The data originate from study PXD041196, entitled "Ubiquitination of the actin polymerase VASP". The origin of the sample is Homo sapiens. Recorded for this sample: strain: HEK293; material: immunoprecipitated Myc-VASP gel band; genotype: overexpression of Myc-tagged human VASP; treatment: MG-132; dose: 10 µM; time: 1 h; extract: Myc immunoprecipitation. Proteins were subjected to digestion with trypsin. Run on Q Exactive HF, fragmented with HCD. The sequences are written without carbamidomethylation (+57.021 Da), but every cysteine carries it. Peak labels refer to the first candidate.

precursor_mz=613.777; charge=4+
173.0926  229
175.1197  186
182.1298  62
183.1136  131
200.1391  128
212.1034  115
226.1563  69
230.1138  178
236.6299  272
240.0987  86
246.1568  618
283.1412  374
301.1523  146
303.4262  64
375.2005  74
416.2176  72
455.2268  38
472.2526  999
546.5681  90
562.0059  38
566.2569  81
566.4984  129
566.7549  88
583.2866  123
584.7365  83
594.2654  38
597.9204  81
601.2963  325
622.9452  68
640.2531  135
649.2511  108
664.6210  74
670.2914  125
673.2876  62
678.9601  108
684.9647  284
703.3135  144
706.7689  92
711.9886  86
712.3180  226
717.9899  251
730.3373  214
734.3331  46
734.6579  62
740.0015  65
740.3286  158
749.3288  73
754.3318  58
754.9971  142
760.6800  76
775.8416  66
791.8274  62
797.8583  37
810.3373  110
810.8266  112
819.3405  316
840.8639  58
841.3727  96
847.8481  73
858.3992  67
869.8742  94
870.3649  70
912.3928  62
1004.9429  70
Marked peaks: 175.12 [y(1)]; 246.16 [y(2)]; 375.20 [y(3)]; 472.25 [y(4)]; 236.63 [y(4)++]; 601.30 [y(5)]; 730.34 [y(6)]; 858.40 [y(7)]; 649.25 [y(11)++]; 706.77 [y(12)++]; 819.34 [y(14)++]; 546.57 [y(14)+++]; 869.87 [y(15)++]; 622.95 [y(16)+++]; 684.96 [y(18)+++]; 717.99 [y(19)+++]; 760.68 [y(20)+++]; 173.09 [b(2)]; 301.15 [b(3)]; 797.86 [b(15)++]; 455.23 [y(4)-NH3]; 583.29 [y(5)-H2O]; 841.37 [y(7)-NH3]; 640.25 [y(11)-H2O++]; 810.34 [y(14)-H2O++]; 810.83 [y(14)-NH3++]; 283.14 [b(3)-H2O]; 212.10 [int TQ-H2O]; 226.16 [int PK]; 230.11 [int TQ]; 416.22 [int GEKT]
Best candidate: ATQVGEKTPKDESANQEEPEAR plus a calcium ion in place of two protons (+37.947 Da), site not determined
Conf.: probable
Other possibilities: -
Protein match: Vasodilator-stimulated phosphoprotein (VASP, P50552)